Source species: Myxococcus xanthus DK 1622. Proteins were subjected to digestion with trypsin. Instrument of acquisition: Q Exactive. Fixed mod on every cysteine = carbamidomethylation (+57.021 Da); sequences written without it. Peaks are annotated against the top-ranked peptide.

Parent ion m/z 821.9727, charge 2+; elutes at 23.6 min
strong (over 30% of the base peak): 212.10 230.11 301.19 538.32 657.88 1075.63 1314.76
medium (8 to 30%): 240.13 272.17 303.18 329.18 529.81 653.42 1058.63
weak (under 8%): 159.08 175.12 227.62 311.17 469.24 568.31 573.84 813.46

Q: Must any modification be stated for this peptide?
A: Modifications to report: none.

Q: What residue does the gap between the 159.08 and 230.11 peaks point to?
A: A residue mass of 71.04, that of alanine (A), matches the observed gap of 71.03.

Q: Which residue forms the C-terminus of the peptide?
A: It is arginine (R).

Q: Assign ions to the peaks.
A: 175.12 y1, 272.17 y2, 653.42 y5, 1075.63 y9, 538.32 y9++, 573.84 y10++, 1314.76 y12, 657.88 y12++, 159.08 b2, 230.11 b3, 329.18 b4, 568.31 b7, 529.81 y9-NH3++, 212.10 b3-H2O, 311.17 b4-H2O, 301.19 a4, 813.46 parent-NH3++, 240.13 int. PAA

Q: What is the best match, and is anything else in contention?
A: ASAVPAAPPVEKPRPR - secure, 99%

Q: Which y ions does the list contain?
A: y1, y2, y5, y9, y10 and y12.

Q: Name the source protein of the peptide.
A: Uncharacterized protein (MXAN_4211, Q1D4N7), residues 118 to 133.

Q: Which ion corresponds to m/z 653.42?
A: The peak at m/z 653.42 belongs to y5, i.e. the last 5 residues (KPRPR), charge 1+.